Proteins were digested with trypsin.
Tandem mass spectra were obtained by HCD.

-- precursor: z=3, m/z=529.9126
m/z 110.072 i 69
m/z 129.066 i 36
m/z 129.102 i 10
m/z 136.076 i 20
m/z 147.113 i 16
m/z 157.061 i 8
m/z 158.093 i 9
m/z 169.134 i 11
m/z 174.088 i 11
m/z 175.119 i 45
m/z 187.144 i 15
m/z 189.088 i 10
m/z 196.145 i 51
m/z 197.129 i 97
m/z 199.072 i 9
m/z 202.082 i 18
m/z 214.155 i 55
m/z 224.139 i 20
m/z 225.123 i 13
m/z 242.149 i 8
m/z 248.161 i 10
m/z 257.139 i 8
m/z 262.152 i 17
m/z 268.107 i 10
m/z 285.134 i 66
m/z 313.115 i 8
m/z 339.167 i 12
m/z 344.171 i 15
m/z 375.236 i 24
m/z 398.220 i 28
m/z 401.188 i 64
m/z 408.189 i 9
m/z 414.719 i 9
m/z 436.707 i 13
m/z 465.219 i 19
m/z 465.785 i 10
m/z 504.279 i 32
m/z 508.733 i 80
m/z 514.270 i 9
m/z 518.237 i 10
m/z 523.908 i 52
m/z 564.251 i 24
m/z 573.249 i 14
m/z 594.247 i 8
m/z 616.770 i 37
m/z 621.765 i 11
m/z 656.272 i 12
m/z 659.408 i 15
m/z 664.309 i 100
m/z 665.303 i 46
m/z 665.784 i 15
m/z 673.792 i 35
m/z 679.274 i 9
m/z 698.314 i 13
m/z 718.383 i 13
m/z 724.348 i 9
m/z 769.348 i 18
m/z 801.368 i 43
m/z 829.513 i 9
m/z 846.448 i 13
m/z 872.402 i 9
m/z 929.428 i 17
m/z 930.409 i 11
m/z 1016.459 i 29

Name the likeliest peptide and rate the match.
1. QINSESGAHC[Carbamidomethyl]ELSR (very high, 99%)

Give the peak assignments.
- 664.31: y_5
- 508.73: y_9++
- 110.07: immonium H
- 401.19: y_6++
- 214.16: a_2
- 523.91: precursor-H2O+++
- 175.12: y_1
- 801.37: y_6
- 616.77: y_11++
- 129.07: int. GA
- 673.79: y_12++
- 504.28: y_4
- 1016.46: y_9
- 564.25: y_10-H2O++
- 375.24: y_3
- 224.14: b_2-H2O
- 465.22: y_8++
- 202.08: int. NS
- 769.35: b_8-H2O
- 262.15: y_2
- 929.43: y_8
- 573.25: y_10++
- 698.31: b_7-H2O
- 225.12: b_2-NH3
- 436.71: y_7++
- 339.17: b_3-NH3
- 174.09: int. NS-CO
- 872.40: y_7
- 158.09: y_1-NH3
- 242.15: b_2

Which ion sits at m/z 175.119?
At m/z 175.119 the ion is y_1, which denotes the last residue (R), charge 1+.

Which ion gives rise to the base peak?
At m/z 664.309 the ion is y_5, which denotes the last 5 residues (CELSR), charge 1+.

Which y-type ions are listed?
y1, y2, y3, y4, y5, y6, y7, y8, y9, y10, y11 and y12.

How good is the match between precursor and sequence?
Calculation gives m/z 529.9108, hence an error of +3.3 ppm.